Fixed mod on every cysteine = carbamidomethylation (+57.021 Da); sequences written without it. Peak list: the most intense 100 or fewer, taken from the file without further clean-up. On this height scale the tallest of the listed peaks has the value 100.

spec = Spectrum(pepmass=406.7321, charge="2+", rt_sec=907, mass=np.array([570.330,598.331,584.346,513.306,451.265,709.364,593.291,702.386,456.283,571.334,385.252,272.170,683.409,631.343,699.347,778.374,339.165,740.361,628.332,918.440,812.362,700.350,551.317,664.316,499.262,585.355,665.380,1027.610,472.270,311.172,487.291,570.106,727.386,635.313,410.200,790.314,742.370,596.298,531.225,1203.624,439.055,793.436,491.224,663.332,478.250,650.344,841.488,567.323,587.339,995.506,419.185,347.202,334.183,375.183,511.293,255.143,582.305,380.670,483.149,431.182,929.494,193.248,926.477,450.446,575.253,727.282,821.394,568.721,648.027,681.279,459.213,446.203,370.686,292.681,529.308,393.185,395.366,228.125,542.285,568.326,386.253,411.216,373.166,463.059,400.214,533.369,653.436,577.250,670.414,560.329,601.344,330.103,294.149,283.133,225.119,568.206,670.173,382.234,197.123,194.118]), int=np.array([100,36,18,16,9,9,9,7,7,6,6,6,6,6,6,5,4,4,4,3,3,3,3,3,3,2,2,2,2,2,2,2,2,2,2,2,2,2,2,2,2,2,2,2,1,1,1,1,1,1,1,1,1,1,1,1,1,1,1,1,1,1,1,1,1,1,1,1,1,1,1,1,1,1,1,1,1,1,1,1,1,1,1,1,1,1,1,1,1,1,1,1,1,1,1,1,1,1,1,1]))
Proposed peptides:
1) ELGGAIPR (secure, 99%)
Chemical formula: C35H61N11O11
Theoretical neutral mass: 811.4552 Da
Organism: Periconia digitata
Order taken from the database: P7-R8
Peak annotations:
  225.119 b2-H2O
  255.143 y2-NH3
  272.170 y2
  339.165 b4-H2O
  385.252 y3
  386.253 y3 M+1
  410.200 b5-H2O
  456.283 y4
  513.306 y5
  570.330 y6
  571.334 y6 M+1
  683.409 y7

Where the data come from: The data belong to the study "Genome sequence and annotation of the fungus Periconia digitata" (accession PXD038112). Organism(s): Periconia digitata. Mycelium ground in liquid nitrogen, sequential Tris/NaCl/urea/guanidine extraction, reduction, alkylation, trypsin digestion, C18 cleanup; nanoUHPLC timsTOF Pro PASEF DDA, Aurora C18 column, 57 min gradient. Sample details: strain: Y3 (CNCM I-4278); material: mycelium. Peptides were produced with trypsin as the protease. The spectra were recorded on timsTOF Pro.